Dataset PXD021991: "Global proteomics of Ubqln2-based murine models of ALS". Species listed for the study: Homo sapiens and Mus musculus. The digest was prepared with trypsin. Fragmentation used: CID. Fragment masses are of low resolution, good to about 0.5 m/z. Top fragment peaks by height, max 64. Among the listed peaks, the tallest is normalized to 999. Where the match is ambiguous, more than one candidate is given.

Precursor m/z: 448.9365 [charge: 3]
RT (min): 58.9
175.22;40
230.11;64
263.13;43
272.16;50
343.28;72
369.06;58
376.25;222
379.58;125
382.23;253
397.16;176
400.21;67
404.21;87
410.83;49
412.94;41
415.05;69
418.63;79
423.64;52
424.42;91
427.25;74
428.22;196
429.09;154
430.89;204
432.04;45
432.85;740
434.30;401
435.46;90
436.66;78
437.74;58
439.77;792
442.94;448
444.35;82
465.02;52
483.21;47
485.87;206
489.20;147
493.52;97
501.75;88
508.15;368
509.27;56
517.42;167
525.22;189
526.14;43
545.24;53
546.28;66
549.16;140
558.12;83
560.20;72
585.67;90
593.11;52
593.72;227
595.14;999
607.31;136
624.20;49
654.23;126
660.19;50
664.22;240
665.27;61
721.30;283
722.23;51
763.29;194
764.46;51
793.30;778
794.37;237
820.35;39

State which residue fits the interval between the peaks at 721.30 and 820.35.
Gap: 99.05 | Match: valine (V) | Residue mass: 99.07

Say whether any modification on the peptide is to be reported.
Yes, it has a TMT 6/10/11-plex tag on the N-terminus.

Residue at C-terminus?
R, that is, arginine.

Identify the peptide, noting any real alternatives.
[TMT6plex]-ITYNVPRPR [99%]

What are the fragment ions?
y1 = 175.22; y4²⁺ = 263.13; y2 = 272.16; b1 = 343.28; b5²⁺ = 410.83; y3 = 428.22; precursor-H2O³⁺ = 442.94; b2 = 444.35; y8²⁺ = 501.75; y4 = 525.22; y4 iso1 = 526.14; b8²⁺ = 585.67; b3 = 607.31; y5 = 624.20; b4 = 721.30; b4 iso1 = 722.23; b5 = 820.35

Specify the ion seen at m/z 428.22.
The identity of the m/z 428.22 peak is y3: the last 3 residues (RPR), charge 1+.

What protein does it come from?
Membrane-associated phosphatidylinositol transfer protein 3 (PITPNM3, Q9BZ71, Homo sapiens), residues 697 to 705; it is shared, with other genes numbering 1.

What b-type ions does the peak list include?
b1, b2, b3, b4, b5 and b8.